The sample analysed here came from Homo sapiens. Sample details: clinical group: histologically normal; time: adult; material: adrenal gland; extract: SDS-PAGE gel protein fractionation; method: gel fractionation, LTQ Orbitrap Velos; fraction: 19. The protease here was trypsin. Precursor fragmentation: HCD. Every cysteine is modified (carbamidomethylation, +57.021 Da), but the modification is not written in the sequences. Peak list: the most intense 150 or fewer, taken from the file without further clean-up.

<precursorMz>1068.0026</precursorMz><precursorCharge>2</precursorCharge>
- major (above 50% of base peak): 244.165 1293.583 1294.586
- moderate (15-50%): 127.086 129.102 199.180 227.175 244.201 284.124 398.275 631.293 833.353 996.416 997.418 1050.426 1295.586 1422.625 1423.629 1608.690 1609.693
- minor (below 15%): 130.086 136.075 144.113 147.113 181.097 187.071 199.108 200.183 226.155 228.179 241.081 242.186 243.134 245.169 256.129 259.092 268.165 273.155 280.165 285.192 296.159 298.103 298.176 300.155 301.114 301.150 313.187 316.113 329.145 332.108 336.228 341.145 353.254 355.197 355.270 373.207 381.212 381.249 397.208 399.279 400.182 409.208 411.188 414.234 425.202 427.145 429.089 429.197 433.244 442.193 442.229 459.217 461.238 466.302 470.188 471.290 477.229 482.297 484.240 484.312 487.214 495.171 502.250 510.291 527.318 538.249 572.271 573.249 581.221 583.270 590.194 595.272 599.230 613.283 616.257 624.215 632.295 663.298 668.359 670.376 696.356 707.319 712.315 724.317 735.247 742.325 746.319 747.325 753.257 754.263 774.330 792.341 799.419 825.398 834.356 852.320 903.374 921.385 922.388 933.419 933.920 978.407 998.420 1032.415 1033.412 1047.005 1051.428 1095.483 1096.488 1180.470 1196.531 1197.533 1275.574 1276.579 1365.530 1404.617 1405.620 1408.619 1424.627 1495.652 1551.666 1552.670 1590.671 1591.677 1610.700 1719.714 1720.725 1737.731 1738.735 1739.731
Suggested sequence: (+43.01)-LLKEGEEPTVYSDEEEPK [0.80]; or LLK(+43.01)EGEEPTVYSDEEEPK [0.20]
Too few site-determining ions to place the modification firmly.
Source protein: Membrane-associated progesterone receptor component 1 (PGRMC1, O00264); Protein positions: 170-187; Organism: Homo sapiens
Ions assigned, assuming the first: 129.102 -> a1+, 130.086 -> y1-NH3+, 136.075 -> imm Y, 147.113 -> y1+, 181.097 -> internal PT-H2O, 187.071 -> internal EG, 199.108 -> internal PT, 226.155 -> y2-H2O+, 241.081 -> internal EE-H2O, 242.186 -> a2+, 244.165 -> y2+, 245.169 -> y2+ isotope, 259.092 -> internal EE, 280.165 -> internal PTV-H2O, 298.103 -> internal EGE-H2O, 298.176 -> internal PTV, 316.113 -> internal EGE, 332.108 -> internal SDE, 355.197 -> y3-H2O+, 373.207 -> y3+, 381.249 -> b3-NH3+, 398.275 -> b3+, 399.279 -> b3+ isotope, 461.238 -> internal PTVY, 484.240 -> y4-H2O+, 495.171 -> internal YSDE, 502.250 -> y4+, 510.291 -> b4-NH3+, 527.318 -> b4+, 613.283 -> y5-H2O+, 631.293 -> y5+, 632.295 -> y5+ isotope, 663.298 -> internal PTVYSD, 696.356 -> b6-NH3+, 746.319 -> y6+, 747.325 -> y6+ isotope, 825.398 -> b7-NH3+, 833.353 -> y7+, 834.356 -> y7+ isotope, 933.419 -> y16++, 933.920 -> y16++ isotope, 978.407 -> y8-H2O+, 996.416 -> y8+, 997.418 -> y8+ isotope, 998.420 -> y8+ 2nd isotope, 1095.483 -> y9+, 1096.488 -> y9+ isotope, 1196.531 -> y10+, 1197.533 -> y10+ isotope, 1275.574 -> y11-H2O+, 1276.579 -> y11-H2O+ isotope, 1293.583 -> y11+, 1294.586 -> y11+ isotope, 1295.586 -> y11+ 2nd isotope, 1404.617 -> y12-H2O+, 1405.620 -> y12-H2O+ isotope, 1422.625 -> y12+, 1423.629 -> y12+ isotope, 1424.627 -> y12+ 2nd isotope, 1551.666 -> y13+, 1552.670 -> y13+ isotope, 1590.671 -> y14-H2O+, 1591.677 -> y14-H2O+ isotope, 1608.690 -> y14+, 1609.693 -> y14+ isotope, 1610.700 -> y14+ 2nd isotope, 1719.714 -> y15-H2O+, 1720.725 -> y15-H2O+ isotope, 1737.731 -> y15+, 1738.735 -> y15+ isotope, 1739.731 -> y15+ 2nd isotope